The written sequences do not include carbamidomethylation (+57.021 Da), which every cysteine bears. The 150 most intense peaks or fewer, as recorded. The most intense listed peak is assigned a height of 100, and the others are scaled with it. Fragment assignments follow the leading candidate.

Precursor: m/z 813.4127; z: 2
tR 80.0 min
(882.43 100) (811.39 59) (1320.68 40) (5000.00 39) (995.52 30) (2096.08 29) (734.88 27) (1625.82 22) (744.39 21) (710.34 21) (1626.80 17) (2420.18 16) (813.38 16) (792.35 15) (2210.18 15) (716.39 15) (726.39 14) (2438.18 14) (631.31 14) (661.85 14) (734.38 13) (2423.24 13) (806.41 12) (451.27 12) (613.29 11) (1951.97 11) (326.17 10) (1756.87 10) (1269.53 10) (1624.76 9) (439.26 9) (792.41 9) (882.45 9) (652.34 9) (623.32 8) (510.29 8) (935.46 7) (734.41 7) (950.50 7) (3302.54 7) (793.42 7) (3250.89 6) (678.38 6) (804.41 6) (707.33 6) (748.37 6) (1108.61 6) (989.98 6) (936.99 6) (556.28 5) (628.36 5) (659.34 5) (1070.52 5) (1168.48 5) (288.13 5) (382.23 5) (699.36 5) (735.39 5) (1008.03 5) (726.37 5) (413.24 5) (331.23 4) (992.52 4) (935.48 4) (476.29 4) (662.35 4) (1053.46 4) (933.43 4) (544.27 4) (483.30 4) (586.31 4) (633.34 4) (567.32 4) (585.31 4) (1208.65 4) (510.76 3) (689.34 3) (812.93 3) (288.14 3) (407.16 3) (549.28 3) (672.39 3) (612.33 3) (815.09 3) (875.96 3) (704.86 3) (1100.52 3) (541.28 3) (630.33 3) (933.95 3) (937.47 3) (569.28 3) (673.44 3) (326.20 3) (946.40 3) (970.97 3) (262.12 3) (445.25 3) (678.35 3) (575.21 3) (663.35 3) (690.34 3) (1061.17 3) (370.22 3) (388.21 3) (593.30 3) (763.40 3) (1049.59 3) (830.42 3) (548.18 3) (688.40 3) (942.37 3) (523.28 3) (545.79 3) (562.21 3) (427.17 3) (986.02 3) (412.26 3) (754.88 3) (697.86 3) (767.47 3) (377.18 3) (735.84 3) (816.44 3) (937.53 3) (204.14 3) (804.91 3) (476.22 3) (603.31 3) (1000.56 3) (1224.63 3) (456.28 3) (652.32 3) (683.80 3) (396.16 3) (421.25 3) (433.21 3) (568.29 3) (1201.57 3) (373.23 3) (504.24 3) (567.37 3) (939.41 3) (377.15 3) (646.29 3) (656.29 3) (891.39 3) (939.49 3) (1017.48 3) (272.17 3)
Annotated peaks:
451.27 → y3 +YLR
623.32 → y5 +GD
710.34 → y6 +S
811.39 → y7 +T
882.43 → y8 +A
995.52 → y9 +L
1108.61 → y10 +L
1320.68 → y12 +PD
734.38 → y13^2 +F
631.31 → b6
744.39 → b7 +L
549.28 → y4-17
433.21 → y8-17^2
545.79 → y10-18^2
603.31 → y11-18^2
652.34 → y12-17^2
613.29 → b6-18
726.39 → b7-18
716.39 → a7
804.41 → prec-18^2
1625.82 → prec
326.17 → int. PDL
413.24 → int. DLLA
510.29 → int. PDLLA
Putative peptide: GTFPDLLATSGDYLR
Chance of being right: 99%
Modifications: none; Precursor mass error: +0.7 ppm; Explained intensity: 39%; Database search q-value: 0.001; Source protein: DDB1- and CUL4-associated factor 7 (BJG266_LOCUS18933, A0A814EAD4); Residues: 86-100

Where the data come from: Organism of origin: Adineta vaga. Sample conditions: material: whole animal soluble protein extract. The peptides come from proteins digested with trypsin. The mass spectrometer used for acquisition was timsTOF Pro.